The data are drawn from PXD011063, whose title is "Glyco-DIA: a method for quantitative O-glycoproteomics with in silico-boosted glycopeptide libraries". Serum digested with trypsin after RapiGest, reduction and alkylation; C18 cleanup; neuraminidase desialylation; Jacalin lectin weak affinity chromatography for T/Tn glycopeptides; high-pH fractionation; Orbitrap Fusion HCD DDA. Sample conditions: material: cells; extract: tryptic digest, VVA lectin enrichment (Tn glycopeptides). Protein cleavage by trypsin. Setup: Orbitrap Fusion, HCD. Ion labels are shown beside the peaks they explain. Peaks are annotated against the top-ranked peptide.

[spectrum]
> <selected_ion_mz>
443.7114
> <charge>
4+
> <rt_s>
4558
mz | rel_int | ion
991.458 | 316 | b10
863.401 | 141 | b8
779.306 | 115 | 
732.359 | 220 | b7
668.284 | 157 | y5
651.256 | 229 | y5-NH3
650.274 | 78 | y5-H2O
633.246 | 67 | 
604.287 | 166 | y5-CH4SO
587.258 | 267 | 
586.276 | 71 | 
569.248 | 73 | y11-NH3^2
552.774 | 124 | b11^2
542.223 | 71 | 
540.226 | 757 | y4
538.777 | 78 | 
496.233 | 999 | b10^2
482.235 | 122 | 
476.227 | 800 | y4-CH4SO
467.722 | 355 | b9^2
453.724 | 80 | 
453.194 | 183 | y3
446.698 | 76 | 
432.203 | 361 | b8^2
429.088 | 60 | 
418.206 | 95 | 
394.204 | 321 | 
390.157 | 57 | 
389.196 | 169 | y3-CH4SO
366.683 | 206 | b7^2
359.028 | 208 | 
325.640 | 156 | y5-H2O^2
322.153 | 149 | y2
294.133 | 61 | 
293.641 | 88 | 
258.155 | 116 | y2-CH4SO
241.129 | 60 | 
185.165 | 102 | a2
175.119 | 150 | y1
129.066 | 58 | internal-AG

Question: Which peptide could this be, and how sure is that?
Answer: VLHHMGGMAGLQSMM[Oxidation]R 90% / VLHHMGGMAGLQSM[Oxidation]MR 5%
Localization is not certain.

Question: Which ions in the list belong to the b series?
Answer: b7, b8, b9, b10 and b11.

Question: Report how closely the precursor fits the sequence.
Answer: The calculated m/z is 443.7110, so the error is +0.8 ppm.